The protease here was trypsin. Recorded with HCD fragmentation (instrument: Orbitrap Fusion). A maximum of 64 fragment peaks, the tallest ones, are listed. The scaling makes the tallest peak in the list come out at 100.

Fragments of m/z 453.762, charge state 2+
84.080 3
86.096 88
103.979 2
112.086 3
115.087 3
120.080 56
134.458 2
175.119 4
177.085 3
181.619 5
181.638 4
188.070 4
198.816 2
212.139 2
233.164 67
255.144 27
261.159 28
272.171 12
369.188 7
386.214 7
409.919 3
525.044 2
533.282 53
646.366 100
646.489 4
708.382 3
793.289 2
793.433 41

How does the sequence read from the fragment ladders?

The precursor m/z of 453.762 at charge 2+ translates to a neutral mass of 905.509 Da.

y ladder, starting at 19.018 for water plus a proton, read from the C-terminus:
y1 175.119: +156.101 = R
y2 272.171: +97.052 = P
y3 386.214: +114.043 = N
y4 533.282: +147.068 = F
y5 646.366: +113.084 = L/I
y6 793.433: +147.067 = F
Final y -> MH+: 113.08 = L/I

IFIFNPR matches; calculated mass 905.512 Da. Caveat: nothing in these steps tells L from I.

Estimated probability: 0.99
Annotation:
immonium L/I 86.10
immonium R-17 112.09
immonium F 120.08
y1 175.12
a2 233.16
y2-17 255.14
b2 261.16
y2 272.17
y3-17 369.19
y3 386.21
y4 533.28
y5 646.37
y6 793.43